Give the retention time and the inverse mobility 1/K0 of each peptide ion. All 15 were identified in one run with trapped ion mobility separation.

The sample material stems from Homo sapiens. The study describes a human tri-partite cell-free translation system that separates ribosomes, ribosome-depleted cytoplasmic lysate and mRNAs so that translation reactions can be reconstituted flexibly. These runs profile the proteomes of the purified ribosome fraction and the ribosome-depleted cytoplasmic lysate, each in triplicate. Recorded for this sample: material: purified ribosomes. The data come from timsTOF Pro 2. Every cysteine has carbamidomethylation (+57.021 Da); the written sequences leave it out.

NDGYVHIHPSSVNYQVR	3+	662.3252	43.8	0.872
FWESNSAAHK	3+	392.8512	18.6	0.719
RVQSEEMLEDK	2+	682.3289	21.0	0.953
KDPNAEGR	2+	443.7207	2.3	0.763
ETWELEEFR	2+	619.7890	71.5	0.920
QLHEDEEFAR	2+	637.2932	22.0	0.961
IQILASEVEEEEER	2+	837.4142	63.6	1.094
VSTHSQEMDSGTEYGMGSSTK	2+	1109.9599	27.7	1.191
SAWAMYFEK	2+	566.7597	71.9	0.871
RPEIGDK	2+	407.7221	9.4	0.741
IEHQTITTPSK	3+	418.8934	16.9	0.726
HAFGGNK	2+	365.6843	5.5	0.700
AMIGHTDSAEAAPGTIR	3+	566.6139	35.4	0.885
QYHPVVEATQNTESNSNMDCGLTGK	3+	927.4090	45.2	0.979
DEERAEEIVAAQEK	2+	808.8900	35.5	1.010